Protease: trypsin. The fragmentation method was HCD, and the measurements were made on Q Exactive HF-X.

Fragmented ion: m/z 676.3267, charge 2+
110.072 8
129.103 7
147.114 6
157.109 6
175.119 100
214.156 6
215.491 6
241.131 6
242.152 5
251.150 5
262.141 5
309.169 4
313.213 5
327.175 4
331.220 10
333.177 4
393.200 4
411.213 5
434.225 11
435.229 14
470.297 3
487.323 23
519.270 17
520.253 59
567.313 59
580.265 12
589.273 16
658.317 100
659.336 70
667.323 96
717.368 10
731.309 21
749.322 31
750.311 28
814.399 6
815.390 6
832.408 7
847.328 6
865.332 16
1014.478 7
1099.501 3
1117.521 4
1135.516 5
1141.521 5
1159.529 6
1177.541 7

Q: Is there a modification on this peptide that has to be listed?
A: No reportable modification.

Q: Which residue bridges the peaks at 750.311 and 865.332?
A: Between the peaks lies a gap of 115.021, matching aspartate (D), for which the residue mass is 115.027.

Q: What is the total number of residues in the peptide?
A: Peptide length = 10 residues.

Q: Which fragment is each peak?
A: 175.119 y1+ +R; 331.220 y2+ +R; 487.323 y3+ +R; 717.368 y5+ +DD; 832.408 y6+ +D; 520.253 b4+; 750.311 b6+ +DD; 865.332 b7+ +D; 1177.541 b9+ +RR; 589.273 b9++; 157.109 y1-H2O+; 313.213 y2-H2O+; 470.297 y3-NH3+; 814.399 y6-H2O+; 815.390 y6-NH3+; 241.131 b2-NH3+; 847.328 b7-H2O+; 1159.529 b9-H2O+; 580.265 b9-H2O++; 667.323 parent-H2O++

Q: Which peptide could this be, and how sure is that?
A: TRFDDDDRRR (very strong, 99%)

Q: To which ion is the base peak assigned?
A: Peak m/z 175.119 -> y1+: the last residue (R), charge 1+.